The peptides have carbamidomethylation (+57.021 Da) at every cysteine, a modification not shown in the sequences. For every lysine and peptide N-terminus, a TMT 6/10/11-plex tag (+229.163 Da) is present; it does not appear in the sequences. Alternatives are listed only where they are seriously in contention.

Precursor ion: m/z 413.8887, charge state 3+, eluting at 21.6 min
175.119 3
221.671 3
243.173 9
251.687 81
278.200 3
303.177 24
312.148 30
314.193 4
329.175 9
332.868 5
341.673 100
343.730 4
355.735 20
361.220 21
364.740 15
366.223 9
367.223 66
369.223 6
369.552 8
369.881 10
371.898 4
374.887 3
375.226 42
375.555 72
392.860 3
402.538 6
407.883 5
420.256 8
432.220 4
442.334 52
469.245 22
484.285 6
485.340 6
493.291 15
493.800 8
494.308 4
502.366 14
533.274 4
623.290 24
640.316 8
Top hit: VRS(ph)REQR (prob. 99%)
Modifications: phosphorylation on S3 | Theoretical neutral mass: 1238.6448 Da | Mass error: -0.4 ppm | Share of listed intensity explained: 16% | From protein: 40S ribosomal protein S26 (PF3D7_0217800, O96258) | Location: 86-92
Peak assignments:
175.119 3 y1
221.671 3 ?
243.173 9 b2^2
251.687 81 ?
278.200 3 ?
303.177 24 y2
312.148 30 ?
314.193 4 ?
329.175 9 y5-98^2
332.868 5 ?
341.673 100 ?
343.730 4 ?
355.735 20 b4-98^2
361.220 21 ?
364.740 15 ?
366.223 9 ?
367.223 66 ?
369.223 6 ?
369.552 8 ?
369.881 10 ?
371.898 4 ?
374.887 3 ?
375.226 42 ?
375.555 72 ?
392.860 3 ?
402.538 6 ?
407.883 5 prec-18^3
420.256 8 b5-98^2
432.220 4 y3
442.334 52 ?
469.245 22 b5^2
484.285 6 b6-98^2
485.340 6 b2
493.291 15 ?
493.800 8 ?
494.308 4 ?
502.366 14 ?
533.274 4 b6^2
623.290 24 ?
640.316 8 ?

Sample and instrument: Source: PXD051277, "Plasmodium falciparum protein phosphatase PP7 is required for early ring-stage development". Species of origin: Plasmodium falciparum 3D7. Digested with trypsin. Instrument used: Orbitrap Eclipse. Fragmentation used: CID.